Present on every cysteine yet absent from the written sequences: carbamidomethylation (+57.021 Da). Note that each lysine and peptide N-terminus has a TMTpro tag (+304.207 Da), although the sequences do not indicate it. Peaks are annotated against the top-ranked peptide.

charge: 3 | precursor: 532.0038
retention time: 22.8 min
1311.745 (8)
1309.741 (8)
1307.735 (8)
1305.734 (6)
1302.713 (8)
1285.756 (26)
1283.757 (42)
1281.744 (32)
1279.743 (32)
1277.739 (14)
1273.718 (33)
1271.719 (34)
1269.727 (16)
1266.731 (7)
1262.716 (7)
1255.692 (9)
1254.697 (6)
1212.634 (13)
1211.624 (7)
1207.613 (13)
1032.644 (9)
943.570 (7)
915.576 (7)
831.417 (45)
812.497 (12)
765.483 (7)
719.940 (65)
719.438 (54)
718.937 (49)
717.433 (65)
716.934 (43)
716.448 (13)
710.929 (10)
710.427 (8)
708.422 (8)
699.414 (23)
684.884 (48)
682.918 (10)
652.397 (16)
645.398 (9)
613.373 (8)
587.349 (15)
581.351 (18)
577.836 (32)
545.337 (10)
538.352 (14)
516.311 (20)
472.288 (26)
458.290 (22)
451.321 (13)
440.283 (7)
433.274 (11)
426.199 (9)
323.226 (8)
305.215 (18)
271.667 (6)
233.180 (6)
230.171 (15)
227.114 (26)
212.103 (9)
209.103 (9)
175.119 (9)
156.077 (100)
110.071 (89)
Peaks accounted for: 699.41 b4-NH3+, 305.22 intact tag, 652.40 y3+, 538.35 y2+, 451.32 y1+, 716.45 b4+, 812.50 b5-NH3+, 545.34 b2-NH3+, 1032.64 y7+, 765.48 y4+
Leading candidate: TRPGLLNSK
Assignment confidence: 0.90
Modified residues: only the fixed ones; Chemical formula: C58[13C]14H126N16[15N]4O19; Precursor mass error: +2.3 ppm; Share of listed intensity explained: 10%; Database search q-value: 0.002; Measured neutral mass: 1592.990 Da; Order taken from the database: T1-R2, P3-G4

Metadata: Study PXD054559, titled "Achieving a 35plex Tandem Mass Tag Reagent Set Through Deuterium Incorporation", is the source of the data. This one is from Homo sapiens. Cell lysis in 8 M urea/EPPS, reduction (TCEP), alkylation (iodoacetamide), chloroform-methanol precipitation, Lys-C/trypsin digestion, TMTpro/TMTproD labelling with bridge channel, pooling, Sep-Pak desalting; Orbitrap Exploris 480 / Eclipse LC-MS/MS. The sample: material: cells. Proteins were digested with trypsin. Fragmentation used: HCD.